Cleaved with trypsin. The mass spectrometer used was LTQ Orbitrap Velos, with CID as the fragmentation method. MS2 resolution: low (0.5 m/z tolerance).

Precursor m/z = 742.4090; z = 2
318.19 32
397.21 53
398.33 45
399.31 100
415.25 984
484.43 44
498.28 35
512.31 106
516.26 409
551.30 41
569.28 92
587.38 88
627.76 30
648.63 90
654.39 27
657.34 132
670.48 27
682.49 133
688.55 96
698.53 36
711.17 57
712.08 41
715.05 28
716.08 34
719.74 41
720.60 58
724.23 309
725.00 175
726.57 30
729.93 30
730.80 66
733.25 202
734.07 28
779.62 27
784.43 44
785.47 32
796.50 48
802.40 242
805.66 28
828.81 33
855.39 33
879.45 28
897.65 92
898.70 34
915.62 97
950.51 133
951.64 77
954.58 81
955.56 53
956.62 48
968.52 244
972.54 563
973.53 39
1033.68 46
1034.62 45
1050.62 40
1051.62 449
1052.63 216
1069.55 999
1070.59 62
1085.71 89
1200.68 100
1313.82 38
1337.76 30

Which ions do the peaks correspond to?
1069.55: b11, 415.25: y4, 972.54: y10, 1051.62: b11-H2O, 516.26: y5, 968.52: b10, 802.40: y8, 733.25: parent-H2O²⁺, 682.49: b7, 950.51: b10-H2O, 657.34: y13²⁺, 512.31: b5, 399.31: b4, 1200.68: y12, 915.62: y9, 688.55: y7, 897.65: b9, 569.28: b6, 648.63: y13-H2O²⁺, 1085.71: y11, 587.38: y6, 954.58: y10-H2O, 1070.59: b11 isotope, 397.21: y4-H2O, 796.50: b8, 484.43: a5, 784.43: y8-H2O, 551.30: b6-H2O, 973.53: y10 isotope, 1313.82: y13, 498.28: y5-H2O, 898.70: b9 isotope, 318.19: y3, 1337.76: b14, 879.45: b9-H2O, 670.48: y7-H2O

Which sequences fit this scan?
AVLDIGLNTATPGNK (firm)

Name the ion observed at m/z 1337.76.
m/z: 1337.76 | Ion: b14 | Description: the first 14 residues (AVLDIGLNTATPGN), charge 1+

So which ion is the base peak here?
The peak at m/z 1069.55 is assigned to b11, which represents the first 11 residues (AVLDIGLNTAT), charge 1+.

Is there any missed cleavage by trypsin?
Count: 0.